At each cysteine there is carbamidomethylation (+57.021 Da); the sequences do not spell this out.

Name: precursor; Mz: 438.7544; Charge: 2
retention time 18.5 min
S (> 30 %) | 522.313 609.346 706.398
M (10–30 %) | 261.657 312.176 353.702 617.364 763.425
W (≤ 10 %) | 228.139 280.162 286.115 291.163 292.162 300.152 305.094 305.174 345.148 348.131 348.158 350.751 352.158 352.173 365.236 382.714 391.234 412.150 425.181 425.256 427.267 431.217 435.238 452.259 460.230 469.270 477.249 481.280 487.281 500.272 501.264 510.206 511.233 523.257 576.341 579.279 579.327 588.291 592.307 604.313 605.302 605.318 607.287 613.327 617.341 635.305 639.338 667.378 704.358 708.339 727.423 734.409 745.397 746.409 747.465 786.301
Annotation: y4++ at 261.66, y5++ at 305.17, y2 at 312.18, y6++ at 353.70, y3 at 425.26, b5 at 452.26, y4 at 522.31, y5 at 609.35, y6 at 706.40, y7-H2O at 745.40, y7-NH3 at 746.41, y7 at 763.43
Possible sequences:
1) LGPSPIHR (almost certain)
Mass error: -4.0 ppm
Intensity explained: 54%
Cleavages seen: 6 of 7
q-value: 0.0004
Species: Caulobacter vibrioides

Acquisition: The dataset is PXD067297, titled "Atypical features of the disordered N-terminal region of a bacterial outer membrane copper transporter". Species of origin: Caulobacter vibrioides NA1000. Sample conditions: strain: NA1000; medium: PYE. The proteins were cleaved with trypsin. MS used: timsTOF Pro.